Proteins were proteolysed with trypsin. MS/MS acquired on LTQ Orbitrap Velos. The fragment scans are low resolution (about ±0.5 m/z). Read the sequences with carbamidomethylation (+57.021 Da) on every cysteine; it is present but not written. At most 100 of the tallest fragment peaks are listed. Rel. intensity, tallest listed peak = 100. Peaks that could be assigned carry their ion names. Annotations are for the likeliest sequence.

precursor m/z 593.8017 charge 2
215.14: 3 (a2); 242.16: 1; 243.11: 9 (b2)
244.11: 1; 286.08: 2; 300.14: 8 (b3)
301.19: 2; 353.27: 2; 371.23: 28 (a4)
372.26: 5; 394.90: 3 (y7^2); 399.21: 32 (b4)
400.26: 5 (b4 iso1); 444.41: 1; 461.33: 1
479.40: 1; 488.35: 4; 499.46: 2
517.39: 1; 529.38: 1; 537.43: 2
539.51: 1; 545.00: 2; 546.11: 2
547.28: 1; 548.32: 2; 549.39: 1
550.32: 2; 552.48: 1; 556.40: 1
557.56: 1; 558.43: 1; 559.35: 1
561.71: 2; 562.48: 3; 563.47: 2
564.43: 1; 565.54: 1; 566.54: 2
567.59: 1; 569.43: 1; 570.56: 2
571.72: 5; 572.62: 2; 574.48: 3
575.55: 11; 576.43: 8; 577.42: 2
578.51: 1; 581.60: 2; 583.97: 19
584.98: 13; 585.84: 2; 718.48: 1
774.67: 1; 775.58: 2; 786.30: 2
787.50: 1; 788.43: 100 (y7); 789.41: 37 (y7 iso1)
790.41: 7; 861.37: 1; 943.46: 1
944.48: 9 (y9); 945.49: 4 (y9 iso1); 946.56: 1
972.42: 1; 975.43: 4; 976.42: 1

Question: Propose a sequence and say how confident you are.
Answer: IEGVPESNVSR (high)

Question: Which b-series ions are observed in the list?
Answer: b2, b3 and b4.

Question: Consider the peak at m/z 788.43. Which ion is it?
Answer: The ion y7 accounts for m/z 788.43: the last 7 residues (PESNVSR), charge 1+.

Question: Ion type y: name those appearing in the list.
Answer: y7 and y9.